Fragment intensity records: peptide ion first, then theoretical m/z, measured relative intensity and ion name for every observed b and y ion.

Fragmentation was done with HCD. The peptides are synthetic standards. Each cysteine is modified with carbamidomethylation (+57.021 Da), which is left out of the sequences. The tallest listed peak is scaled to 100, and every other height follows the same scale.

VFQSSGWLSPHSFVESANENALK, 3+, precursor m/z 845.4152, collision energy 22
147.113 2 y1
247.144 28 b2
375.203 25 b3
462.235 7 b4
549.267 7 b5
606.288 2 b6
657.317 5 b12++
688.362 2 y6
723.355 14 y13++
730.852 2 b13++
759.400 3 y7
771.881 29 y14++
780.386 3 b14++
792.367 6 b7
815.397 64 y15++
844.907 34 b15++
871.939 26 y16++
905.452 13 b8
964.979 18 y17++
975.474 8 y9
993.489 49 y18++
1037.005 33 y19++
1074.543 5 y10
1080.521 100 y20++
1144.551 59 y21++
1218.085 3 y22++
1308.643 3 y12

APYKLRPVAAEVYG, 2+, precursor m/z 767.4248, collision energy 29
169.097 10 b2
239.103 37 y2
332.160 5 b3
338.171 4 y3
460.255 3 b4
463.285 3 b8++
467.214 1 y4
498.803 6 b9++
534.322 10 b10++
573.340 3 b5
598.843 97 b11++
648.377 100 b12++
683.380 1 y12++
729.441 9 b6
729.909 27 b13++
731.906 3 y13++
805.409 2 y8
925.562 4 b8
961.510 4 y9
996.599 5 b9
1067.636 7 b10
1074.594 7 y10
1196.679 38 b11
1202.689 5 y11
1295.747 29 b12
1365.753 5 y12

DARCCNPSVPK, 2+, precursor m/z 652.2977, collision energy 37
147.113 23 y1
187.071 1 b2
244.166 100 y2
343.172 3 b3
343.234 3 y3
389.142 9 b6++
437.668 3 b7++
481.184 3 b8++
503.203 2 b4
527.319 2 y5
594.784 1 y10++
663.234 6 b5
777.277 34 b6
874.329 1 b7
961.361 28 b8
1060.430 26 b9

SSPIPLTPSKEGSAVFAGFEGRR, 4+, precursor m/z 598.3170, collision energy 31
130.085 1 y3+++
175.071 10 b2
175.119 3 y1
194.624 1 y3++
272.124 3 b3
361.191 1 y6++
385.208 2 b4
388.242 1 y3
396.709 1 y7++
470.243 1 y8++
504.264 1 y14+++
519.778 1 y9++
533.274 2 y15+++
555.296 4 y10++
565.625 12 y16+++
598.812 11 y11++
599.308 27 y17+++
627.323 5 y12++
637.002 2 y18+++
641.338 6 b13++
664.353 3 y5
669.353 100 y19+++
691.844 5 y13++
707.048 4 y20+++
739.399 5 y21+++
755.892 2 y14++
792.411 1 y7
799.408 3 y15++
847.934 27 y16++
898.458 8 y17++
955.000 2 y18++
1003.526 9 y19++

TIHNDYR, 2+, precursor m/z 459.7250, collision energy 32
175.119 23 y1
215.139 6 b2
338.182 100 y2
352.198 11 b3
352.659 85 y5++
409.201 7 y6++
453.209 7 y3
567.252 43 y4
581.268 7 b5
704.311 53 y5

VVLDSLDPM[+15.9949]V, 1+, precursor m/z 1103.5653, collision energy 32
199.144 13 b2
265.122 11 y2
312.228 4 b3
362.174 100 y3
427.255 5 b4
477.201 13 y4
514.287 6 b5
742.398 6 b7

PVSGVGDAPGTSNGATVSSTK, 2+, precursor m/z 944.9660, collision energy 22
147.113 4 y1
197.128 8 b2
248.160 4 y2
284.160 9 b3
335.193 6 y3
341.182 11 b4
422.225 22 y4
440.250 32 b5
497.272 6 b6
521.293 5 y5
603.802 4 y13++
612.299 43 b7
622.341 9 y6
639.320 2 y14++
683.336 68 b8
693.378 2 y7
725.344 4 y16++
750.399 3 y8
780.389 2 b9
803.389 9 y18++
837.410 5 b10
846.905 39 y19++
864.442 6 y9
896.440 3 y20++
938.458 4 b11
951.474 10 y10
1025.490 4 b12
1052.522 3 y11
1109.543 4 y12
1139.533 2 b13
1206.596 100 y13
1267.591 3 b15
1277.633 29 y14
1368.639 2 b16
1392.660 7 y15
1449.682 30 y16
1467.707 6 b17
1548.750 3 y17
1554.740 2 b18
1605.771 4 y18
1692.803 3 y19

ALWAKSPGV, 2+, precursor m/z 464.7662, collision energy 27
118.086 9 y1
175.108 2 y2
185.128 37 b2
272.160 22 y3
359.193 19 y4
371.208 9 b3
372.706 63 y7++
429.248 5 y8++
442.245 3 b4
487.287 34 y5
558.325 81 y6
657.372 5 b6
744.404 100 y7
811.446 6 b8

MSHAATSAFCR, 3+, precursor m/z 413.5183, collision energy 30
175.119 22 y1
219.080 1 b2
241.613 13 y3++
249.610 1 b5++
277.131 1 y4++
320.647 1 y5++
335.150 46 y2
356.139 15 b3
427.176 16 b4
482.218 100 y3
498.213 17 b5
553.255 43 y4
554.254 12 y10++
599.261 5 b6
640.287 29 y5
686.293 4 b7
741.335 4 y6
812.372 4 y7
883.409 5 y8

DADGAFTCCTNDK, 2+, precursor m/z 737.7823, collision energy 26
147.113 3 y1
187.071 19 b2
262.140 3 y2
302.098 17 b3
359.120 21 b4
376.183 8 y3
430.157 37 b5
477.230 6 y4
523.208 9 y8++
577.225 8 b6
637.261 13 y5
644.750 2 y11++
678.273 3 b7
797.292 35 y6
898.339 90 y7
1045.408 100 y8
1116.445 17 y9
1173.466 20 y10
1288.493 8 y11

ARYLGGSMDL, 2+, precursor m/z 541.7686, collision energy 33
132.102 59 y1
228.146 9 b2
247.129 63 y2
353.188 3 b7++
378.169 2 y3
391.209 8 b3
504.293 30 b4
561.314 18 b5
618.336 31 b6
705.368 94 b7
836.408 45 b8
951.435 100 b9

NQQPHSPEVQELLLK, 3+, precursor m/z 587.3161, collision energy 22
147.113 3 y1
243.109 34 b2
260.197 3 y2
303.143 1 b5++
346.659 7 b6++
371.167 14 b3
372.237 6 y6++
373.281 1 y3
421.771 6 y7++
459.707 5 b8++
486.365 5 y4
509.241 6 b9++
534.819 18 y9++
573.270 3 b10++
578.335 11 y10++
605.279 3 b5
615.408 9 y5
646.864 19 y11++
692.311 5 b6
694.334 4 b12++
695.390 100 y12++
743.466 17 y6
759.420 57 y13++
807.418 1 b14++
823.449 6 y14++
842.535 7 y7
918.406 4 b8
971.577 1 y8
1017.475 1 b9
1068.630 8 y9
1155.662 4 y10